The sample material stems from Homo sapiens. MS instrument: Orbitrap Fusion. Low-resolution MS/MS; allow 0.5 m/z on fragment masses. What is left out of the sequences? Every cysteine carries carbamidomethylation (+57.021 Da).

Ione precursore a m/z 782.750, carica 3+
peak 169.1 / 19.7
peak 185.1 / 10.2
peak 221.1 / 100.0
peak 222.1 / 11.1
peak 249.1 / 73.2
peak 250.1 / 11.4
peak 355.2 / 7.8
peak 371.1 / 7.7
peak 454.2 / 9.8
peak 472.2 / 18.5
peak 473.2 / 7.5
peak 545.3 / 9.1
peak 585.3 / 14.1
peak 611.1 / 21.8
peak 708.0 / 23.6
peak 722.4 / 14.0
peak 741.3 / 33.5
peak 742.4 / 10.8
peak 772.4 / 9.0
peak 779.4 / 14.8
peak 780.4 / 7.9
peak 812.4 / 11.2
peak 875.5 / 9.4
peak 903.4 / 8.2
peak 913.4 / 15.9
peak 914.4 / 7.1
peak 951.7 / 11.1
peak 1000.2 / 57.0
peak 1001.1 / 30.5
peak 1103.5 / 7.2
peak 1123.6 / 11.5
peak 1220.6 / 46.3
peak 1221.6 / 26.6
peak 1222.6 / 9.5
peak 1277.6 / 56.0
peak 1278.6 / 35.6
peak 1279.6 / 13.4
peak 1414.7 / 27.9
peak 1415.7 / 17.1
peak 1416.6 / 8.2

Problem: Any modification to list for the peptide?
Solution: Yes, the following: a heavy SILAC label on R22.

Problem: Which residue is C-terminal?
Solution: Arginine (R).

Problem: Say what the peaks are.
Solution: 185.1 -> y1, 221.1 -> a2, 249.1 -> b2, 371.1 -> y6++, 472.2 -> y13+++, 545.3 -> y4, 611.1 -> y11++ or y17+++, 708.0 -> y13++, 741.3 -> y6, 742.4 -> y6 M+1, 812.4 -> y7, 913.4 -> y8, 951.7 -> y18++, 1000.2 -> y19++, 1123.6 -> y10, 1220.6 -> y11, 1221.6 -> y11 M+1, 1277.6 -> y12, 1278.6 -> y12 M+1, 1414.7 -> y13, 1415.7 -> y13 M+1

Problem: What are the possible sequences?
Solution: TFVPAMTAIHGPPITAPVVCTR[+10.0083] 99%